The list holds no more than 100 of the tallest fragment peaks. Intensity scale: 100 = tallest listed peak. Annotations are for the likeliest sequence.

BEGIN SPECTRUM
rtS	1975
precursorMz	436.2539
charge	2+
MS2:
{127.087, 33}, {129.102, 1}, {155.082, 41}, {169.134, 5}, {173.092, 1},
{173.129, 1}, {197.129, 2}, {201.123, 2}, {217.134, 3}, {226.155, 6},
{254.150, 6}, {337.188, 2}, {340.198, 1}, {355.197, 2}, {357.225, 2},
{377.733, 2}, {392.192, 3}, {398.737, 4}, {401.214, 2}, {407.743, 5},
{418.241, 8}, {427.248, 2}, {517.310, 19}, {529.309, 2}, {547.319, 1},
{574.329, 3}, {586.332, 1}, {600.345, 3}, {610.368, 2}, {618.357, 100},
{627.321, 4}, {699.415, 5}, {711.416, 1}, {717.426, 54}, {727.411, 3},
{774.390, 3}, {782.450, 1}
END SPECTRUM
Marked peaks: 547.32 is y5, 618.36 is y6 +A, 717.43 is y7 +V, 407.74 is y8^2+ +P, 155.08 is b2 +GP, 254.15 is b3 +V, 782.45 is b8, 529.31 is y5-H2O, 600.35 is y6-H2O, 699.42 is y7-H2O, 398.74 is y8-H2O^2+, 127.09 is a2, 226.16 is a3, 427.25 is p-H2O^2+, 169.13 is PV-CO internal, 173.09 is AT internal, 173.13 is LS-CO internal, 197.13 is PV internal, 201.12 is LS internal, 357.23 is LSR internal
Proposed peptides: {"GPVATLSRA": "firm, 99%"}
Precursor error: +1.1 ppm; Explained intensity: 82%; Backbone bonds with an ion: 5 of 8; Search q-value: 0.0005; From protein: Splicing regulator ARVCF (ARVCF, O00192)

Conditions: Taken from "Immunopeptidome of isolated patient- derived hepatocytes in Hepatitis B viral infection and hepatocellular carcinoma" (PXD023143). In terms of species, the sample is from Homo sapiens. Recorded for this sample: extract: HLA-I bound peptides (immunoprecipitation). These peptides were analyzed without prior protease digestion. MS2 spectra: HCD, acquired on Orbitrap Fusion Lumos.